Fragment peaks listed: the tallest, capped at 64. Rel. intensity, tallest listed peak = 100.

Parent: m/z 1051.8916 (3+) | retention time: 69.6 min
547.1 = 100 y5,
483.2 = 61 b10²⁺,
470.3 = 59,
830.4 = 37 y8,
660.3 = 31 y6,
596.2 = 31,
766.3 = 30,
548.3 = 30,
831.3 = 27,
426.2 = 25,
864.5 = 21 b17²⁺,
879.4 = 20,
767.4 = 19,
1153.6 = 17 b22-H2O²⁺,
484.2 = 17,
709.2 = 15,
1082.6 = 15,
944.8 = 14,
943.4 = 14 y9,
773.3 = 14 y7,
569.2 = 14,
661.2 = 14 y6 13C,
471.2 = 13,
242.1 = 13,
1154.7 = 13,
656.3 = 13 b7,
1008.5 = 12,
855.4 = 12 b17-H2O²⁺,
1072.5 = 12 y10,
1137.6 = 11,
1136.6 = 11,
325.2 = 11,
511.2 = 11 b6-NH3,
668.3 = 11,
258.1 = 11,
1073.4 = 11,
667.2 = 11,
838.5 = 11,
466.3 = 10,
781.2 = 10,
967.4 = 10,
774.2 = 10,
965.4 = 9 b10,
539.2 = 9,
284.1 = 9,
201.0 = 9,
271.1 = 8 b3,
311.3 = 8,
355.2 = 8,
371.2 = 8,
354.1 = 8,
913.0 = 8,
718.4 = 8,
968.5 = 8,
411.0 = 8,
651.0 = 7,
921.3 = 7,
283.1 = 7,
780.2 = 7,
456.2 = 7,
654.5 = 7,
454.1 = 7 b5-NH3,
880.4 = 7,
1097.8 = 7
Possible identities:
* QAAAEGKPVLGVC[+57.0215]NGFQILQELGLLPGAM[+15.9949]R: strong, 90%
PTMs: carbamidomethylation on C13 and oxidation on M29
Precursor mass error: +1.7 ppm
Protein: Phosphoribosylformylglycinamidine synthase subunit PurQ (purQ, P12041)
Position in protein: 74-103
Protein's organism: Bacillus subtilis
Observed mass: 3152.653 Da
Order not fixed by the main ion series: Q1-A3, A4-K7, P8-L10, G11-Q17, I18-Q20, P26-R30

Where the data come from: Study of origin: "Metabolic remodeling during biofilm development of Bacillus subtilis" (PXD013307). Organism of origin: Bacillus subtilis subsp. subtilis NCIB 3610 = ATCC 6051 = DSM 10. The peptides result from digestion with trypsin. The method of fragmentation was HCD. Fragments were measured at unit resolution, so match them within 0.5 m/z.